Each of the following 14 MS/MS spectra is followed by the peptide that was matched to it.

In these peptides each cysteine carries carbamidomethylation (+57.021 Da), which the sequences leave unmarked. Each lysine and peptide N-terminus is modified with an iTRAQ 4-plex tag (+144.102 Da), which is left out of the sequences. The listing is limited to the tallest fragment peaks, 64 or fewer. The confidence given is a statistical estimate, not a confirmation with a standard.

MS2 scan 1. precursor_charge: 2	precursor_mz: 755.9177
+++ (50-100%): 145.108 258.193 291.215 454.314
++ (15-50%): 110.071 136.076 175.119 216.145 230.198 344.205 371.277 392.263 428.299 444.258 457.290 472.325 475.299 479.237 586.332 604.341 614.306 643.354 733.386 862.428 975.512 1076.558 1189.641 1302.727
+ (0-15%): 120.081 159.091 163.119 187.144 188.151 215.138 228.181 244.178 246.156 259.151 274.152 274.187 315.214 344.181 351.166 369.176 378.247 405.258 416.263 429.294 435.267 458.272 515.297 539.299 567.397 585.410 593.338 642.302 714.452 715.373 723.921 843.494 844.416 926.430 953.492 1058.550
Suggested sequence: LITLEEEM(ox)TK (prob. 0.99)
Mods: oxidation on M8
Bonds covered: 9 of 9
Protein match: Protein disulfide-isomerase (P4hb, P09103)
Protein positions: 319-328
Peaks accounted for: cleaved tag at 145.11, a1 at 230.20, b1 at 258.19, y1-NH3 at 274.19, y1 at 291.22, int TLE at 344.18, b2 at 371.28, y2 at 392.26, b3-H2O at 454.31, b3 at 472.33, y3-CH4SO at 475.30, y3 at 539.30, b4-H2O at 567.40, b4 at 585.41, y4-CH4SO at 604.34, b5 at 714.45, precursor-CH4SO^2+ at 723.92, y5-CH4SO at 733.39, b6 at 843.49, y6-CH4SO at 862.43, y6 at 926.43, y7-CH4SO at 975.51, y8-CH4SO at 1076.56, y9-CH4SO at 1189.64

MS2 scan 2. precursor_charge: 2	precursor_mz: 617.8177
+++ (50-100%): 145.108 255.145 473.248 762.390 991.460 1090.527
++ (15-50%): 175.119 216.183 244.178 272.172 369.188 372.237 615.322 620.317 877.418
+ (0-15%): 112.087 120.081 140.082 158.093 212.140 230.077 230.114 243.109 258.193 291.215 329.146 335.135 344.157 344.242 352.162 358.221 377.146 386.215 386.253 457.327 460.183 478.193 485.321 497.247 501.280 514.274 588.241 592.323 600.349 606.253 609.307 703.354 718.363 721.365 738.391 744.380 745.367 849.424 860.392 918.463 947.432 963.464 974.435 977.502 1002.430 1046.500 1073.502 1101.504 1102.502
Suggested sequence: VNDFTQNPR (prob. 0.99)
Mods: only the fixed ones
Bonds covered: 8 of 8
Protein match: Ropporin-1 (Ropn1, Q9ESG2)
Protein positions: 200-208
Peaks accounted for: imm(R-NH3) at 112.09, imm(F) at 120.08, cleaved tag at 145.11, y1-NH3 at 158.09, y1 at 175.12, a1 at 216.18, int ND at 230.08, int TQ at 230.11, int QN at 243.11, b1 at 244.18, y2-NH3 at 255.15, y2 at 272.17, int TQN at 344.16, b2 at 358.22, y3-NH3 at 369.19, int NDF at 377.15, y3 at 386.22, b3 at 473.25, int NDFT at 478.19, y4-NH3 at 497.25, y4 at 514.27, a4 at 592.32, precursor-NH3^2+ at 609.31, y5 at 615.32, b4 at 620.32, b5-H2O at 703.35, b5 at 721.37, y6-H2O at 744.38, y6-NH3 at 745.37, y6 at 762.39, b6 at 849.42, y7-NH3 at 860.39, y7 at 877.42, b7 at 963.46, y8-NH3 at 974.44, y8 at 991.46

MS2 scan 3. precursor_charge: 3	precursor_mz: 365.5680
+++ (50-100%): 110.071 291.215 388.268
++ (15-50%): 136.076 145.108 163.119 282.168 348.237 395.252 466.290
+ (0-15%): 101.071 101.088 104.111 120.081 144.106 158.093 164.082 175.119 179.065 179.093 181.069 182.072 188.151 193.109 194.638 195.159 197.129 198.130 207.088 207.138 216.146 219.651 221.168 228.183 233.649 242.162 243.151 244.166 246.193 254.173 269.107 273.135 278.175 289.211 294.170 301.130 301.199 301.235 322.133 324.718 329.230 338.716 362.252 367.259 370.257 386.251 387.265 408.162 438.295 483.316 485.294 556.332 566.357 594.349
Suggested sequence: HLAQLPK (prob. 0.98)
Mods: only the fixed ones
Bonds covered: 6 of 6
Protein match: Radial spoke head 14 homolog (Rsph14, Q9D3W1)
Protein positions: 134-140
Peaks accounted for: imm(Q) at 101.07, imm(H) at 110.07, cleaved tag at 145.11, y2^2+ at 194.64, b2^2+ at 198.13, b3^2+ at 233.65, a1 at 254.17, b1 at 282.17, y1 at 291.22, a2 at 367.26, y2-H2O at 370.26, y2 at 388.27, b2 at 395.25, a3 at 438.30, b3 at 466.29, a4 at 566.36, b4 at 594.35

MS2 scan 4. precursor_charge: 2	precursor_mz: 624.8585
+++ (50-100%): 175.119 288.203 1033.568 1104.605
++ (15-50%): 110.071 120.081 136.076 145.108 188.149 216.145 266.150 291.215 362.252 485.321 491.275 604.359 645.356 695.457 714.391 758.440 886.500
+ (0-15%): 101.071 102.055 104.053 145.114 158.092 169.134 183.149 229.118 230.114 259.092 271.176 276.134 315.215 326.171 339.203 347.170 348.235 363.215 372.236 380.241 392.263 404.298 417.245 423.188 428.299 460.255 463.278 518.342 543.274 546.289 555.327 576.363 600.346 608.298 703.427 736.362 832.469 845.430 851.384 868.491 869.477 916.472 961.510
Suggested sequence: AFQLVEEIR (prob. 0.99)
Mods: only the fixed ones
Bonds covered: 8 of 8
Protein match: Sterol regulatory element-binding protein cleavage-activating protein (Scap, Q6GQT6)
Protein positions: 122-130
Peaks accounted for: imm(Q) at 101.07, imm(E) at 102.06, imm(F) at 120.08, cleaved tag at 145.11, y1-NH3 at 158.09, y1 at 175.12, a1 at 188.15, b1 at 216.15, int VE at 229.12, int EE at 259.09, y2-NH3 at 271.18, int FQ at 276.13, y2 at 288.20, b2 at 363.22, y3 at 417.25, a3 at 463.28, b3 at 491.28, y4 at 546.29, a4 at 576.36, b4 at 604.36, y5 at 645.36, b5 at 703.43, y6 at 758.44, b6 at 832.47, y7-H2O at 868.49, y7-NH3 at 869.48, y7 at 886.50, b7 at 961.51, y8 at 1033.57

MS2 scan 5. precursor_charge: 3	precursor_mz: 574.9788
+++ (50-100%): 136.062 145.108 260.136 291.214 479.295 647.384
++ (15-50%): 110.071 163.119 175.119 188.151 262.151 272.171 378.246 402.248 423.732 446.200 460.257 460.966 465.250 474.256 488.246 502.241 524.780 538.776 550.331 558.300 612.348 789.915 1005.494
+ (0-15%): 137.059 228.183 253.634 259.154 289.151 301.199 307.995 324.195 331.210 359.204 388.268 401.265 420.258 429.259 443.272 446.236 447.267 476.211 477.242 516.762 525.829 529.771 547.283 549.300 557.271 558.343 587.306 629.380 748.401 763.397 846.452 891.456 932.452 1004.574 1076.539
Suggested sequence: DGEKQTEPATSK (prob. 0.99)
Mods: only the fixed ones
Bonds covered: 9 of 11
Protein match: Beta-defensin 22 (Defb22, Q8BVC1)
Protein positions: 40-51
Peaks accounted for: cleaved tag at 145.11, b1 at 260.14, y1 at 291.21, y5^2+ at 324.20, y2 at 378.25, b5^2+ at 423.73, b3 at 446.20, b6-H2O^2+ at 465.25, b6^2+ at 474.26, y3 at 479.30, b7-H2O^2+ at 529.77, b7^2+ at 538.78, y4 at 550.33, b8^2+ at 587.31, y5-H2O at 629.38, y5 at 647.38, b5 at 846.45, b7 at 1076.54

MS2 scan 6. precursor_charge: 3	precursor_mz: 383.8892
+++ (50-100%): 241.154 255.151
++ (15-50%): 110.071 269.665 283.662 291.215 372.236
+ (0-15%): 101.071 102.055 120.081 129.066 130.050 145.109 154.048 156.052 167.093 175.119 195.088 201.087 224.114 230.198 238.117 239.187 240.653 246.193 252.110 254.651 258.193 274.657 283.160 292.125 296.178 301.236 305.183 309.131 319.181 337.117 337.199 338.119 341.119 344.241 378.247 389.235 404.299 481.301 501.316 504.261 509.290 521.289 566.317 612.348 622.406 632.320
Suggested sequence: LMDQNLK (prob. 0.90)
Mods: only the fixed ones
Bonds covered: 6 of 6
Peaks accounted for: imm(Q) at 101.07, cleaved tag at 145.11, a1 at 230.20, b1 at 258.19, y1 at 291.22, b2 at 389.24, y2 at 404.30, y3-NH3 at 501.32, b3 at 504.26, b4 at 632.32

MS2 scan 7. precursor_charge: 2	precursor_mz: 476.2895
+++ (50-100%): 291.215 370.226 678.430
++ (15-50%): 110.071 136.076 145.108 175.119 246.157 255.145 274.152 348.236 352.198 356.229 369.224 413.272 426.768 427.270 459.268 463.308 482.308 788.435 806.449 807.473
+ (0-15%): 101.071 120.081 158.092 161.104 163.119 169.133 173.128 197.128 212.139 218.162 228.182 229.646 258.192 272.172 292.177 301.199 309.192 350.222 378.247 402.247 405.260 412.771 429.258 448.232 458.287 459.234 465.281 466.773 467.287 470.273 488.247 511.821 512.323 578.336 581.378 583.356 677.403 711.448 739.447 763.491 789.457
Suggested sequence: EPVLPPR (prob. 0.99)
Mods: only the fixed ones
Bonds covered: 6 of 6
Protein match: NADH dehydrogenase [ubiquinone] 1 beta subcomplex subunit 6 (Ndufb6, Q3UIU2)
Protein positions: 32-38
Peaks accounted for: cleaved tag at 145.11, y1-NH3 at 158.09, y1 at 175.12, a1 at 246.16, y2-NH3 at 255.15, y2 at 272.17, b1 at 274.15, y3-NH3 at 352.20, y3 at 369.22, y4-NH3 at 465.28, precursor-H2O^2+ at 467.29, b3 at 470.27, y4 at 482.31, y5 at 581.38, b4 at 583.36, y6 at 678.43

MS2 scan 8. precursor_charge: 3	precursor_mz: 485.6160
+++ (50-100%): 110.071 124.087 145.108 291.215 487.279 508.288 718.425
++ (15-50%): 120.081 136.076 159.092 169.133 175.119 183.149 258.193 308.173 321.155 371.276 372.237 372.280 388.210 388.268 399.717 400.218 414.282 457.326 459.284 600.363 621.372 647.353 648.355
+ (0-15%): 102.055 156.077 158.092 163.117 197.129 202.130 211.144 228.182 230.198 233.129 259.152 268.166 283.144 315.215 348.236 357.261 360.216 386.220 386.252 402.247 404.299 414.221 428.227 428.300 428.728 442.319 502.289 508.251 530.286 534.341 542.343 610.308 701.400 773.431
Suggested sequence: GWVIHPLGLYR (prob. 0.99)
Mods: only the fixed ones
Bonds covered: 8 of 10
Protein match: Band 3 anion transport protein (Slc4a1, P04919)
Protein positions: 665-675
Peaks accounted for: imm(H) at 110.07, imm(Y) at 136.08, cleaved tag at 145.11, y1-NH3 at 158.09, imm(W) at 159.09, y1 at 175.12, b1 at 202.13, int PLG at 268.17, y2-NH3 at 321.16, a2 at 360.22, b2 at 388.21, a3 at 459.28, b3 at 487.28, y4 at 508.29, b4 at 600.36, y5 at 621.37, y6-NH3 at 701.40, y6 at 718.43

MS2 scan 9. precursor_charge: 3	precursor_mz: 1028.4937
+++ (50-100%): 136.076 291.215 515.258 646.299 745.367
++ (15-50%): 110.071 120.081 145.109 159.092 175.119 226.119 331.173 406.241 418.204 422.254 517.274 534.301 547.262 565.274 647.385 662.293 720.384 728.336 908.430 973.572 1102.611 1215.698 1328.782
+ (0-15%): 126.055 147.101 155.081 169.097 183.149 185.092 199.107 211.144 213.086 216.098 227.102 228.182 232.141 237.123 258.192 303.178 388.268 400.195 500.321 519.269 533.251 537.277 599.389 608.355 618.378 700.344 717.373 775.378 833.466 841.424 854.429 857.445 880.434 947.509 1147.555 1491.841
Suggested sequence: SAPDMVYLGSMTNFDVTYNWIQDK (prob. 0.99)
Mods: only the fixed ones
Bonds covered: 12 of 23
Protein match: Endoplasmic reticulum resident protein 44 (Erp44, Q9D1Q6)
Protein positions: 217-240
Peaks accounted for: imm(F) at 120.08, imm(Y) at 136.08, cleaved tag at 145.11, imm(W) at 159.09, int AP at 169.10, int PD-CO at 185.09, int PD at 213.09, int TN at 216.10, b1 at 232.14, y1 at 291.22, b2 at 303.18, y2 at 406.24, b4 at 515.26, y3-NH3 at 517.27, y3 at 534.30, b5 at 646.30, y4 at 647.39, a6 at 717.37, b6 at 745.37, y5 at 833.47, a7 at 880.43, b7 at 908.43, y6 at 947.51, b10-H2O at 1147.56

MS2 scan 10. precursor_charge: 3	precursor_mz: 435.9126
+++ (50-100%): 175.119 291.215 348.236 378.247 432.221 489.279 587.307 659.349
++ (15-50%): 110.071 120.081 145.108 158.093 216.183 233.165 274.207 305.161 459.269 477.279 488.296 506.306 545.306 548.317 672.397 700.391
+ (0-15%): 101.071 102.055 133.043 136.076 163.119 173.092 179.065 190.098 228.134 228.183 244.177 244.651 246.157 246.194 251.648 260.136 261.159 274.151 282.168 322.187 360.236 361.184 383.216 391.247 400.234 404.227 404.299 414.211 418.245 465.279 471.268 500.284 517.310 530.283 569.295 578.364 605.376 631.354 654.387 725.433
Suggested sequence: ESAINVAEGK (prob. 0.99)
Mods: only the fixed ones
Bonds covered: 9 of 9
Protein match: Stomatin-like protein 2, mitochondrial (Stoml2, Q99JB2)
Protein positions: 212-221
Peaks accounted for: imm(E) at 102.06, cleaved tag at 145.11, a1 at 246.16, b1 at 274.15, y1 at 291.22, y2 at 348.24, b2 at 361.18, a3 at 404.23, b3-H2O at 414.21, b3 at 432.22, y3-H2O at 459.27, y3 at 477.28, a4 at 517.31, b4 at 545.31, y4 at 548.32, a5 at 631.35, b5 at 659.35

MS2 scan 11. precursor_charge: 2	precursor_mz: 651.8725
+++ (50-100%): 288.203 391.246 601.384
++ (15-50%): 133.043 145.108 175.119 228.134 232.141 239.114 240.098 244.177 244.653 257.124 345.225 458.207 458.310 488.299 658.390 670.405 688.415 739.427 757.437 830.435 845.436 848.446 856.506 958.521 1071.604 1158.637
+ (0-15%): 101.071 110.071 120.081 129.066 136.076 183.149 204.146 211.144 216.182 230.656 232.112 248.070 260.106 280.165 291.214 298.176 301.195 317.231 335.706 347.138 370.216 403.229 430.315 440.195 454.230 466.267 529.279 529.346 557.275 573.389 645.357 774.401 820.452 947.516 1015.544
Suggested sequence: SLLAEIEDLR (prob. 0.99)
Mods: only the fixed ones
Bonds covered: 8 of 9
Protein match: A-kinase anchor protein 9 (Akap9, Q70FJ1)
Protein positions: 2982-2991
Peaks accounted for: cleaved tag at 145.11, y1 at 175.12, a1 at 204.15, b1 at 232.14, y2 at 288.20, a2 at 317.23, b2 at 345.23, y3 at 403.23, a3 at 430.32, b3 at 458.31, b4 at 529.35, y5 at 645.36, b5 at 658.39, y6 at 774.40, y7 at 845.44, y8 at 958.52, b8 at 1015.54, y9 at 1071.60

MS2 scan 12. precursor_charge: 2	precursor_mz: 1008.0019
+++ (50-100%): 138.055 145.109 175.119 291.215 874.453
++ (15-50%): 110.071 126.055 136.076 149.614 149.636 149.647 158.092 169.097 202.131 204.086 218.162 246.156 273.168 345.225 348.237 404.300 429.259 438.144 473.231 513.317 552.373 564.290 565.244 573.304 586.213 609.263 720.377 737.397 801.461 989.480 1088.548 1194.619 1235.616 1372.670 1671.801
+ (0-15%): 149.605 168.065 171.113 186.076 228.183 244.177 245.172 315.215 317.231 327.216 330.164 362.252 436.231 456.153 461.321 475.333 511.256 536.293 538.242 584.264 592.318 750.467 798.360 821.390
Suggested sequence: QYQQETMQSLVTATSR (prob. 0.90)
Mods: only the fixed ones
Bonds covered: 5 of 15
Protein match: Solute carrier family 35 member E2A (Slc35e2a, Q8C811)
Protein positions: 372-387
Peaks accounted for: imm(Y) at 136.08, cleaved tag at 145.11, y1-NH3 at 158.09, y1 at 175.12, a1 at 245.17, b1 at 273.17, b2 at 436.23, a3 at 536.29, b3 at 564.29, b5 at 821.39, y11 at 1194.62

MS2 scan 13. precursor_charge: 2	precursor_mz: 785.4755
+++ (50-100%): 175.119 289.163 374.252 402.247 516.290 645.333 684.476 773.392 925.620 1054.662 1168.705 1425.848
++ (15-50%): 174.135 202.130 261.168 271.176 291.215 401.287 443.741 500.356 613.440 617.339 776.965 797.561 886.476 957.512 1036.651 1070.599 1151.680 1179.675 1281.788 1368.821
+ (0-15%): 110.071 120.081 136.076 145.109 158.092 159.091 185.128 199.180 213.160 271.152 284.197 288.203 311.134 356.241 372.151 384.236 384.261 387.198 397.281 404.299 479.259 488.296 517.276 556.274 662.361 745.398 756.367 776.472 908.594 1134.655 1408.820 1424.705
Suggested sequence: GSLNEQIALVLIR (prob. 0.99)
Mods: only the fixed ones
Bonds covered: 12 of 12
Protein match: Acyl-CoA-binding domain-containing protein 5 (Acbd5, Q5XG73)
Protein positions: 420-432
Peaks accounted for: cleaved tag at 145.11, y1-NH3 at 158.09, a1 at 174.14, y1 at 175.12, int IA at 185.13, b1 at 202.13, int LV at 213.16, a2 at 261.17, b2-H2O at 271.15, y2-NH3 at 271.18, int ALV at 284.20, y2 at 288.20, b2 at 289.16, int NEQ at 372.15, a3 at 374.25, b3-H2O at 384.24, y3-NH3 at 384.26, int IALV at 397.28, y3 at 401.29, b3 at 402.25, a4 at 488.30, y4 at 500.36, b4 at 516.29, y5 at 613.44, a5 at 617.34, b5 at 645.33, y6 at 684.48, a6 at 745.40, b6-NH3 at 756.37, b6 at 773.39, precursor-H2O^2+ at 776.47, precursor-NH3^2+ at 776.97, y7 at 797.56, b7 at 886.48, y8-NH3 at 908.59, y8 at 925.62, b8 at 957.51, y9-H2O at 1036.65, y9 at 1054.66, b9 at 1070.60, y10-NH3 at 1151.68, y10 at 1168.71, y11 at 1281.79, y12 at 1368.82

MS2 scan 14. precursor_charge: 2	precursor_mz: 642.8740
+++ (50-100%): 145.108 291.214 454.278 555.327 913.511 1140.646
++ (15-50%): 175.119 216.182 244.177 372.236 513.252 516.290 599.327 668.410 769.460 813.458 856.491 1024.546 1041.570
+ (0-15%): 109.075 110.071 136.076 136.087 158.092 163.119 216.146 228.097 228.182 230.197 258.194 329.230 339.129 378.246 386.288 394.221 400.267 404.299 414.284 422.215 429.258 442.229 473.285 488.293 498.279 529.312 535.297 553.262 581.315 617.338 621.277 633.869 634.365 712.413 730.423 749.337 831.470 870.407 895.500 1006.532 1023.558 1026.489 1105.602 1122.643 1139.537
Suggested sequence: VQGSTLTYK (prob. 0.99)
Mods: only the fixed ones
Bonds covered: 8 of 8
Protein match: Mth938 domain-containing protein (Aamdc, Q8R0P4)
Protein positions: 16-24
Peaks accounted for: imm(Y) at 136.08, cleaved tag at 145.11, a1 at 216.18, b1 at 244.18, y1 at 291.21, b2 at 372.24, b3 at 429.26, y2 at 454.28, a4 at 488.29, b4-H2O at 498.28, b4 at 516.29, y3 at 555.33, b5-H2O at 599.33, b5 at 617.34, precursor-H2O^2+ at 633.87, precursor-NH3^2+ at 634.37, y4 at 668.41, b6-H2O at 712.41, b6 at 730.42, y5 at 769.46, b7-H2O at 813.46, b7 at 831.47, y6 at 856.49, y7-H2O at 895.50, y7 at 913.51, y8-H2O at 1023.56, y8-NH3 at 1024.55, y8 at 1041.57

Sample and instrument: Sample: Mus musculus. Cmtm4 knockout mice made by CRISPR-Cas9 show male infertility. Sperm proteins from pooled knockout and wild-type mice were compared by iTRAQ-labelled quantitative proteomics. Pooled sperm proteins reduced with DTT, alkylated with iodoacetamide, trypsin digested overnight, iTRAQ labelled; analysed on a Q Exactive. Sample conditions: material: sperm; itraq mix: Cmtm4 knockout and wild type. Protease: trypsin. The instrument used was Q Exactive.